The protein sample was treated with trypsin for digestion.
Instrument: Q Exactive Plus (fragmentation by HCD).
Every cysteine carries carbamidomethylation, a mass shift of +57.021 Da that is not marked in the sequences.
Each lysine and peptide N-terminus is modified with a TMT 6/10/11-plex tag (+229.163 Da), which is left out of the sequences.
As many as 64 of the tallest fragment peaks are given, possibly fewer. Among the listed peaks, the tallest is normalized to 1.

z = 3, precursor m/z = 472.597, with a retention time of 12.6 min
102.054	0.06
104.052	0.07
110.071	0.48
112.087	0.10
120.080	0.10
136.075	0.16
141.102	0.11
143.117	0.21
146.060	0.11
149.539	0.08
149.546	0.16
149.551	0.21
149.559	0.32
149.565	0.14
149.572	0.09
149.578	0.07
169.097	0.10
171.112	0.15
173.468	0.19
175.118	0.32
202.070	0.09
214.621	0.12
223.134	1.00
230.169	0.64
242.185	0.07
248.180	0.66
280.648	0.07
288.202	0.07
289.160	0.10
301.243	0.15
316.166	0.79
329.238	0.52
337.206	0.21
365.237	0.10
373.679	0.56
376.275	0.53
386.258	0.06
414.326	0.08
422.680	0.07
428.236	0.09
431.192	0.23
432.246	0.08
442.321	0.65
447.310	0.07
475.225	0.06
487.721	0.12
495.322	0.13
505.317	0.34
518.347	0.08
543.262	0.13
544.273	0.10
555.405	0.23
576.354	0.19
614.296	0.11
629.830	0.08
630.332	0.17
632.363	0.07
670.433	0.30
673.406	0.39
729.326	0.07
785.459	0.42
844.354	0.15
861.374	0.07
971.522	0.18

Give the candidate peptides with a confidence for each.
VIIN[Deamidated]DADNRR
Confidence: very high
Alternative assignments: none

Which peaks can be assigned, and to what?
175.118 (y1), 223.134 (y3²⁺), 280.648 (y4²⁺), 316.166 (y5²⁺), 373.679 (y6²⁺), 861.374 (y7), 431.192 (y7²⁺), 544.273 (y9²⁺), 329.238 (b1), 442.321 (b2), 555.405 (b3), 670.433 (b4), 785.459 (b5), 971.522 (b7), 428.236 (y3-NH3), 214.621 (y3-NH3²⁺), 543.262 (y4-NH3), 614.296 (y5-NH3), 729.326 (y6-NH3), 844.354 (y7-NH3), 422.680 (y7-NH3²⁺), 301.243 (a1), 414.326 (a2), 112.087 (immonium R-NH3), 230.169 (intact tag)

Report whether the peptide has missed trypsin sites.
n = 1; after R9.

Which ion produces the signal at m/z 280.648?
m/z: 280.648 | Ion: y4²⁺ | Description: the last 4 residues (DNRR), charge 2+